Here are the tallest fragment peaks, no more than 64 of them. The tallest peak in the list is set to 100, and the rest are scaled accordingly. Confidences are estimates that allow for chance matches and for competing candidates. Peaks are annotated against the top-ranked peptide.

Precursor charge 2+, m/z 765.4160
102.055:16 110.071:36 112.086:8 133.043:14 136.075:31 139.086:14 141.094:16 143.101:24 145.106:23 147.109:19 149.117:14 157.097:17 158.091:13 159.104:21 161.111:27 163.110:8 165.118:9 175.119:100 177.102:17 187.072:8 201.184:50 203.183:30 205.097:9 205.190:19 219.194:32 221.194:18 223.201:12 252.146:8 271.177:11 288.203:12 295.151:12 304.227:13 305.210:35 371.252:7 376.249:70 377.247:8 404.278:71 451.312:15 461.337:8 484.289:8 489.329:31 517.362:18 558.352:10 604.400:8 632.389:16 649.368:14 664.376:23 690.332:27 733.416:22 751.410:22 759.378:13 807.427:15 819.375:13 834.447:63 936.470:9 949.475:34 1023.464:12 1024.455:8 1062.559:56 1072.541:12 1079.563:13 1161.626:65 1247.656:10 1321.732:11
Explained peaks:
mz,ion
175.119,y(1)
404.278,b(1)
834.447,y(7)-64
1062.559,y(9)-64
305.210,whole tag
949.475,y(8)-64
136.075,imm(Y)
664.376,y(5)
733.416,prec-64(2+)
751.410,y(6)
517.362,b(2)
632.389,b(3)
1079.563,b(7)-64
158.091,y(1)-17
288.203,y(2)
271.177,y(2)-17
604.400,a(3)
484.289,y(4)-17
112.086,imm(R-17)
Call: [+304.2054]-VLDM[+15.9949]SYNVIR [very high, 99%]
Modifications: an iTRAQ 8-plex tag on the N-terminus and oxidation on M4; Formula: C60[13C]7H112N17[15N]O20S; Intensity explained: 40%; Source protein: Uncharacterized protein (PTTT1_LOCUS14628, A0A8J9SIR6); Order not fixed by the main ion series: Y6-V8

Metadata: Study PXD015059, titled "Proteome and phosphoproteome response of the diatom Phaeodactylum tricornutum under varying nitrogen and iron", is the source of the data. Sample organism: Phaeodactylum tricornutum. Sample details: material: cells. enzyme=trypsin. Acquisition instrument: LTQ Orbitrap Velos.